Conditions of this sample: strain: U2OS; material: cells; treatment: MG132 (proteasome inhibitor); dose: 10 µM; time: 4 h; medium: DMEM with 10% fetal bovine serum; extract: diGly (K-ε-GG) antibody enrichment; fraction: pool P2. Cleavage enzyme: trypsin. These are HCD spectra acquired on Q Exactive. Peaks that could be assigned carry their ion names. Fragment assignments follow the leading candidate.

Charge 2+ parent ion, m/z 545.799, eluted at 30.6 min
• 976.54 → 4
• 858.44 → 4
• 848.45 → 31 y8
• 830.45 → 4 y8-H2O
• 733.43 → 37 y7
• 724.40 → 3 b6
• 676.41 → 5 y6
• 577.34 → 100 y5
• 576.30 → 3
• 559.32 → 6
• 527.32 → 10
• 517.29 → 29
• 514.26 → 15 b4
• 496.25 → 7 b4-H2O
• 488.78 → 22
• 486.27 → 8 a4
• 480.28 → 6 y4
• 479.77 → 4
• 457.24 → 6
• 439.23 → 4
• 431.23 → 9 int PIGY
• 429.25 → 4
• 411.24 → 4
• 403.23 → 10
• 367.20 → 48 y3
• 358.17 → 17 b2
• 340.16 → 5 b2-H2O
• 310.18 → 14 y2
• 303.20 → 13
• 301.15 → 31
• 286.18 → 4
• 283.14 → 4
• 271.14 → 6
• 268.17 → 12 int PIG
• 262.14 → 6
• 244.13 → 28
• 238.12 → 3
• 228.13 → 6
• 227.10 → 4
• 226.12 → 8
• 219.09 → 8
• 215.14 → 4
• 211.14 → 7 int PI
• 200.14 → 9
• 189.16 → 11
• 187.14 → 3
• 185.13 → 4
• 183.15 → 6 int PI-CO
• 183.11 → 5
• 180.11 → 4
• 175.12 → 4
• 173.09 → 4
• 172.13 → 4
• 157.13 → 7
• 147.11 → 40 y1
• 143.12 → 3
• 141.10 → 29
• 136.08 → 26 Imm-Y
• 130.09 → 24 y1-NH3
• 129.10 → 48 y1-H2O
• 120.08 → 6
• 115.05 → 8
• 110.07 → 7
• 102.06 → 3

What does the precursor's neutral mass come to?
1089.583 Da, where the mass equals 2 times (m/z − 1.00728).

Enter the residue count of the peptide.
The peptide is 9 residues long.

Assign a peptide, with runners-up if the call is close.
K[+114.0429]DGVPIGYK [very strong]

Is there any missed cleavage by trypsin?
No missed sites.

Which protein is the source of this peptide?
Peptidyl-prolyl cis-trans isomerase H (PPIH, O43447), residues 53 to 61.